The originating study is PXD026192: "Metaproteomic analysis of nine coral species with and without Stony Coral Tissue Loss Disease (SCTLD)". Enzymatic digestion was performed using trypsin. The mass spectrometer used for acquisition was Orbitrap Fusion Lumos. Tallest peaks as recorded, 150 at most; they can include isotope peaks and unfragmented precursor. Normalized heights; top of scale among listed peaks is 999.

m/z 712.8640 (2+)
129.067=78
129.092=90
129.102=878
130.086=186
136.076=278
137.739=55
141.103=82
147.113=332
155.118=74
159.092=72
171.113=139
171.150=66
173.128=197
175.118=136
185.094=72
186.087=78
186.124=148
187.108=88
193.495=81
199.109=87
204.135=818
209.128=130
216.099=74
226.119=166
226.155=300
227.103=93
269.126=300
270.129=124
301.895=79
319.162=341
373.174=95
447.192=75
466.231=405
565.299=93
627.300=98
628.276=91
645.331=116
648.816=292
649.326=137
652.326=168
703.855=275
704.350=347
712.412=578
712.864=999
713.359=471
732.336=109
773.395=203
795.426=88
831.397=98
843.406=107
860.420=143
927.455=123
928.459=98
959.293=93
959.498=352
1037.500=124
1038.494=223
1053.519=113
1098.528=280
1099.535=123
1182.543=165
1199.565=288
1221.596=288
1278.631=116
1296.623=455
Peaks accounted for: 147.11 is y1+ +K; 204.14 is y2+ +G; 319.16 is y3+ +D; 466.23 is y4+ +F; 565.30 is y5+ +V; 652.33 is y6+ +S; 927.46 is y8+ +FQ; 1098.53 is y10+ +GN; 1199.57 is y11+ +T; 1296.62 is y12+ +P; 648.82 is y12++; 226.16 is b2+ +KP; 645.33 is b6+; 773.40 is b7+ +Q; 860.42 is b8+ +S; 959.50 is b9+ +V; 1221.60 is b11+ +FD; 1278.63 is b12+ +G; 129.10 is y1-H2O+; 130.09 is y1-NH3+; 186.12 is y2-H2O+; 187.11 is y2-NH3+; 1182.54 is y11-NH3+; 209.13 is b2-NH3+; 843.41 is b8-NH3+; 703.86 is parent-H2O++; 704.35 is parent-NH3++; 712.86 is parent++; 171.11 is internal PT-CO; 199.11 is internal PT; 216.10 is internal QS; 928.46 is y8+ M+1; 1099.54 is y10+ M+1
Shortlist:
#1 KPTGNFQSVFDGK - confident, 99%
Elemental formula: C64H97N17O20 | Calculated mass: 1423.7096 Da | Intensity explained: 66% | Cleavages seen: 11 of 12 | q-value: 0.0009 | Observed mass: 1423.713 Da | Residues the ladder does not order: G4-N5